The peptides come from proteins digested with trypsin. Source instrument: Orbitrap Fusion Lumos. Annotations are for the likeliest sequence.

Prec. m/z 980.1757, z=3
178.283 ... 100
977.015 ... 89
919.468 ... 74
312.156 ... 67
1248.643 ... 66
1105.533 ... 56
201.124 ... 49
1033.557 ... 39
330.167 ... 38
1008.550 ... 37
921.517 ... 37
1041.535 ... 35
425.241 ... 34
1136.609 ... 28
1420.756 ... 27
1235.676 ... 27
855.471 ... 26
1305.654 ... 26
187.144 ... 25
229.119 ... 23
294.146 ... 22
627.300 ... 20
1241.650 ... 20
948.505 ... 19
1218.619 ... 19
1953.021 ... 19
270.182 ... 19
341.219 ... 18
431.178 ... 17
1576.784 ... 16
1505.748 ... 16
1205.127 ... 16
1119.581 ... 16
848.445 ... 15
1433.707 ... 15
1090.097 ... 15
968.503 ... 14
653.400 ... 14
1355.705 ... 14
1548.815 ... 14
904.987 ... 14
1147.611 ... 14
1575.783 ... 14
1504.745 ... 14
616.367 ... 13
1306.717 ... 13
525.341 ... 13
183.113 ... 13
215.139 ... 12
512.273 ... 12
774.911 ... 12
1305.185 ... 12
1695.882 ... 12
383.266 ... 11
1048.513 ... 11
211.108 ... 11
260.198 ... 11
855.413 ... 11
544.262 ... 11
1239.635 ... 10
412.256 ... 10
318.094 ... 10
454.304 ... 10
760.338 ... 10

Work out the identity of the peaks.
977.02 [y18++] | 312.16 [b3-H2O] | 1248.64 [y23++] | 201.12 [a2] | 1033.56 [y19++] | 330.17 [b3] | 1008.55 [y9] | 921.52 [y8] | 425.24 [b4-H2O] | 1136.61 [y10] | 1420.76 [y13] | 1235.68 [y11] | 187.14 [TI-CO internal] | 229.12 [b2] | 627.30 [b6-H2O] | 948.51 [y17++] | 1953.02 [y18] | 431.18 [ISDD internal] | 1205.13 [y22++] | 1119.58 [y10-NH3] | 848.45 [y15++] | 1090.10 [y20++] | 968.50 [b9-H2O] | 1355.71 [y25++] | 1548.82 [y14] | 904.99 [y16++] | 1147.61 [y21++] | 616.37 [y5] | 1306.72 [y12] | 215.14 [TI internal] | 512.27 [b5-H2O] | 774.91 [y14++] | 1305.19 [y24++] | 1695.88 [y15] | 211.11 [b2-H2O] | 260.20 [y2] | 855.41 [b8-H2O] | 1239.64 [y23-H2O++] | 318.09 [SDD internal] | 760.34 [b7]

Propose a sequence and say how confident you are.
EVTISDDLIGSLFQNAVQSPAHQVEIK (firm)

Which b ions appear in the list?
b2, b3 and b7.